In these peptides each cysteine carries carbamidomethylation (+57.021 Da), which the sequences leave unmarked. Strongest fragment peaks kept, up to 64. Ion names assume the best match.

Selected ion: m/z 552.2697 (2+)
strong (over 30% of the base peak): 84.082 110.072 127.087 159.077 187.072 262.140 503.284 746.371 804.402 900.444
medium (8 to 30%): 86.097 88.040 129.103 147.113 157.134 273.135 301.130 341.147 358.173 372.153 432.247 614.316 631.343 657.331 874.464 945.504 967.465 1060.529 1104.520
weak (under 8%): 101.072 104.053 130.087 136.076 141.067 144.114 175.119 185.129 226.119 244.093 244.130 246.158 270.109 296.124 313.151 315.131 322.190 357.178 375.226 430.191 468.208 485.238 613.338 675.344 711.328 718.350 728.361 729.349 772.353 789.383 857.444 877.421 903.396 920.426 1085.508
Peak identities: 147.11 (y1); 262.14 (y2); 375.23 (y3); 432.25 (y4); 503.28 (y5); 631.34 (y6); 746.37 (y7); 187.07 (b2); 358.17 (b3); 301.13 (b5++); 129.10 (y1-H2O); 130.09 (y1-NH3); 244.13 (y2-H2O); 613.34 (y6-H2O); 614.32 (y6-NH3); 728.36 (y7-H2O); 729.35 (y7-NH3); 900.44 (y8-NH3); 341.15 (b3-NH3); 88.04 (a1); 159.08 (a2); 244.09 (int. DQ); 315.13 (int. DQA); 357.18 (int. AGID); 372.15 (int. DQAG); 84.08 (imm K-NH3); 86.10 (imm L/I); 101.07 (imm Q)
Peptide candidates:
* DAK[Carbamyl]DQAGIDK (confidence 0.85)
Modified residues: carbamylation on K3
Elemental formula: C44H74N14O19
Bonds covered: 8 of 9
Order not shown by the fragments: D1-A2

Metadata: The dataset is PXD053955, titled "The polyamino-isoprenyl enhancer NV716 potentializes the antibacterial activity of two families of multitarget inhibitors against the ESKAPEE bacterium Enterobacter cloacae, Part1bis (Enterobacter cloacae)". Source organism: Enterobacter cloacae. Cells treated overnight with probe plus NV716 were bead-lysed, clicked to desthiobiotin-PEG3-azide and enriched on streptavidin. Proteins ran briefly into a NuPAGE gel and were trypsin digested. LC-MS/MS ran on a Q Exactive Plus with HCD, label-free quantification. Recorded for this sample: strain: ATCC 23355; material: cell lysate; extract: streptavidin enrichment of click-labelled proteins. Proteolytic enzyme: trypsin. Which instrument? Q Exactive Plus. Fragments with a clear isotope pattern were recalculated as singly charged ions.